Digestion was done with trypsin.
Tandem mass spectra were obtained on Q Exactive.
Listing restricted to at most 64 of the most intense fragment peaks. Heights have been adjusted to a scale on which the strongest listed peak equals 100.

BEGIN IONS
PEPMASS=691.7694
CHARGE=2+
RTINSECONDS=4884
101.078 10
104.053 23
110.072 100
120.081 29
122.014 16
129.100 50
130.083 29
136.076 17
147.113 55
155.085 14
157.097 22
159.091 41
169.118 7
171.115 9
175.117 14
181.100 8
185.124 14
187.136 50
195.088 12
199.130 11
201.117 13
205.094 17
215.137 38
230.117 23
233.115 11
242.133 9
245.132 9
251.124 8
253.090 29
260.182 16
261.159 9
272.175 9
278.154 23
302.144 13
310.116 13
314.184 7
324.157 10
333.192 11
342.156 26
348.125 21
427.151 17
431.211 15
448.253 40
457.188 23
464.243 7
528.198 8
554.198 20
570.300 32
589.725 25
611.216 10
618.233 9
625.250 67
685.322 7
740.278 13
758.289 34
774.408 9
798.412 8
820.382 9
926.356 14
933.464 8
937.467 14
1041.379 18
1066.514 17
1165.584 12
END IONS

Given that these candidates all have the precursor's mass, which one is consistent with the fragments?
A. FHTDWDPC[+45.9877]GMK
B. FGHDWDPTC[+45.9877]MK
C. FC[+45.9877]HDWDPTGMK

Answer: B
The counts of b and y ions that match are 3 for A, 14 for B and 3 for C.

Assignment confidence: 0.99
Ions assigned: 104.053 is Imm-M | 110.072 is Imm-H | 120.081 is Imm-F | 147.113 is y1 | 159.091 is Imm-W | 195.088 is GH internal | 205.094 is b2 | 278.154 is y2 | 310.116 is GHD internal | 342.156 is b3 | 427.151 is y3 | 457.188 is b4 | 528.198 is y4 | 554.198 is HDWD internal | 589.725 is y9^2 | 618.233 is y10^2 | 625.250 is y5 | 740.278 is y6 | 758.289 is b6 | 926.356 is y7 | 1041.379 is y8